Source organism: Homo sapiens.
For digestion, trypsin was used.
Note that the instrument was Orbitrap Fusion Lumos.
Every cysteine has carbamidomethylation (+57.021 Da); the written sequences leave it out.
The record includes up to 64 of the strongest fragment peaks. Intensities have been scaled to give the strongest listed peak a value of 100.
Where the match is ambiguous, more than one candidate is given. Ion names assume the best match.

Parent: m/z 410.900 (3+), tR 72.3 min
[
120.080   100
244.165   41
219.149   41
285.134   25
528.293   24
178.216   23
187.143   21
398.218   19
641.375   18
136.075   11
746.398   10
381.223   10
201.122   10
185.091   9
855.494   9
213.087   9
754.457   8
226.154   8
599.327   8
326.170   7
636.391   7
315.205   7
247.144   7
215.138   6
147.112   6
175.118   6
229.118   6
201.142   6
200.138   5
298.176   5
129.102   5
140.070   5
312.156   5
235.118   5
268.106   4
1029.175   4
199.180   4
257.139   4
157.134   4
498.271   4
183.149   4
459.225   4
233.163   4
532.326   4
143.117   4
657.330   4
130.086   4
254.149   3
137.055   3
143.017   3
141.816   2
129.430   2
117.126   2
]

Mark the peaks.
immonium F = 120.080; y2 = 244.165; a2 = 219.149; internal FH = 285.134; y4 = 528.293; internal TL-CO = 187.143; internal IFH = 398.218; y5 = 641.375; y3 = 381.223; internal VE-CO = 201.122; y6 = 754.457; y2-H2O = 226.154; b2 = 247.144; internal TL = 215.138; y1 = 147.112; internal VE = 229.118; y1-H2O = 129.102; internal HP = 235.118; internal FH-CO = 257.139; b4-H2O = 459.225; y1-NH3 = 130.086

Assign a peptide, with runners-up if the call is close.
FVETLIFHPK (confidence 99%)

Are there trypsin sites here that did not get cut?
Zero missed sites.

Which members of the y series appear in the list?
y1, y2, y3, y4, y5 and y6.

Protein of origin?
VPS10 domain-containing receptor SorCS2 (SORCS2, Q96PQ0), residues 249 to 258.

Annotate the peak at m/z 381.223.
At m/z 381.223 the ion is y3, which denotes the last 3 residues (HPK), charge 1+.